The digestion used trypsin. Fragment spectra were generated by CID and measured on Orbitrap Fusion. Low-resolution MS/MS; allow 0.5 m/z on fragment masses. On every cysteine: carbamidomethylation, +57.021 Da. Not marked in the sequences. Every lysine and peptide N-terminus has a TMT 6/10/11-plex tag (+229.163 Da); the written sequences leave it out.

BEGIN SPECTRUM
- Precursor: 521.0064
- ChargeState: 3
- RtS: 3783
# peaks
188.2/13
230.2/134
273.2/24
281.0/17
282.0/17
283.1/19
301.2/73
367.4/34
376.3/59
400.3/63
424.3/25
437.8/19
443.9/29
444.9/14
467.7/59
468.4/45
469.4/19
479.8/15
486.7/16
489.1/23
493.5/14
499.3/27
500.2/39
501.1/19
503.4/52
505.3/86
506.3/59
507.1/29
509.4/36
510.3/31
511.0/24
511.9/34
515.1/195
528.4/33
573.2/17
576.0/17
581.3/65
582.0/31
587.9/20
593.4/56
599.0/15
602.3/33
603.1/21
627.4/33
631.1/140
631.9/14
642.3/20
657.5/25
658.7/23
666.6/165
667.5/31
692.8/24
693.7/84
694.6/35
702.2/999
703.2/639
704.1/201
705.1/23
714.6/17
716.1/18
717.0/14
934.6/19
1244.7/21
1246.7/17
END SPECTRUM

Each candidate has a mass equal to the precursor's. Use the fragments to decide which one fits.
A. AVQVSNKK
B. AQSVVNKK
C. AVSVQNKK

Answer: A

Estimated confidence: secure
What each peak is:
  273.2 a1
  301.2 b1
  367.4 y2^2
  376.3 y1
  400.3 b2
  424.3 y3^2
  500.2 a3
  515.1 precursor-H2O^3
  528.4 b3
  581.3 y6^2
  593.4 b7^2
  627.4 b4
  631.1 y7^2
  934.6 y4